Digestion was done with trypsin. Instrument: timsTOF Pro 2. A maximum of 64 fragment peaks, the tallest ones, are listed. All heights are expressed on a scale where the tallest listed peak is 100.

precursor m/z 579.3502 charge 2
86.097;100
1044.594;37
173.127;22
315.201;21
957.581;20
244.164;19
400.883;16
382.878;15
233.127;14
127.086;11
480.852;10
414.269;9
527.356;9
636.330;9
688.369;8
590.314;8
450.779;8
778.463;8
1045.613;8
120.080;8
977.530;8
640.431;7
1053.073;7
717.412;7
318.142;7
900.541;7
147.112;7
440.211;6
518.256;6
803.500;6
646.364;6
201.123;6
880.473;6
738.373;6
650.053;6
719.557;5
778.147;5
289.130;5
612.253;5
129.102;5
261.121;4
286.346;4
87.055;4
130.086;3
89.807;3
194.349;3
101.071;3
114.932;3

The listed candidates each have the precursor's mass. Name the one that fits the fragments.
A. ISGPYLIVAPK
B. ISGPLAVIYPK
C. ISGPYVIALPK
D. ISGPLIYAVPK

Answer: A
b and y ions matched in the spectrum: 13 for A, 8 for B, 10 for C and 9 for D.

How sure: firm, 99%
Explained peaks:
147.11: y1
244.16: y2
315.20: y3
414.27: y4
527.36: y5
640.43: y6
803.50: y7
900.54: y8
450.78: y8++
957.58: y9
1044.59: y10
201.12: b2
518.26: b5
129.10: y1-H2O
130.09: y1-NH3
173.13: a2
233.13: PY-CO internal
261.12: PY internal
318.14: GPY internal
86.10: Imm-L/I